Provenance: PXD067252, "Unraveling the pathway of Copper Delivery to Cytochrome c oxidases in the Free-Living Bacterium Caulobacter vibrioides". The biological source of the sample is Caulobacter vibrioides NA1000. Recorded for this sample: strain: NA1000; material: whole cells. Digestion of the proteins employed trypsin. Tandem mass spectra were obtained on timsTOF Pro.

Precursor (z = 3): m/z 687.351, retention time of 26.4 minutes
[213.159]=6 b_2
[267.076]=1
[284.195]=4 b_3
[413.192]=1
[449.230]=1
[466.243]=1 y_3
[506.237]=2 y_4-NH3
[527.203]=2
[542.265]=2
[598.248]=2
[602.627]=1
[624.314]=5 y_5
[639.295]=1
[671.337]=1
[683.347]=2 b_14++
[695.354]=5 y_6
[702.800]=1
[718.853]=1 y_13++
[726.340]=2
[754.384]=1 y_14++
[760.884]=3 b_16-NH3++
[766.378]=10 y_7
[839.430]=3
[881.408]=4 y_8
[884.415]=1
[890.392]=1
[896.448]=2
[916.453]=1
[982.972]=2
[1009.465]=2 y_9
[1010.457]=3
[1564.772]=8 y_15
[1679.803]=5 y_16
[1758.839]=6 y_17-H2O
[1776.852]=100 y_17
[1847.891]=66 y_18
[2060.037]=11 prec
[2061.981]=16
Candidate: VIAPDGAADKIQN(+0.98)AATGQYR - very strong
PTMs: deamidation on N13
Chemical formula: C88H142N26O31
Monoisotopic mass: 2059.0334 Da
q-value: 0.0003
From protein: DUF4198 domain-containing protein (CCNA_03157, A0A0H3CE32)
Organism: Caulobacter vibrioides
Measured neutral mass: 2059.031 Da
Residues whose order the peaks leave open: V1-I2, A8-I11, T16-G17, Q18-R20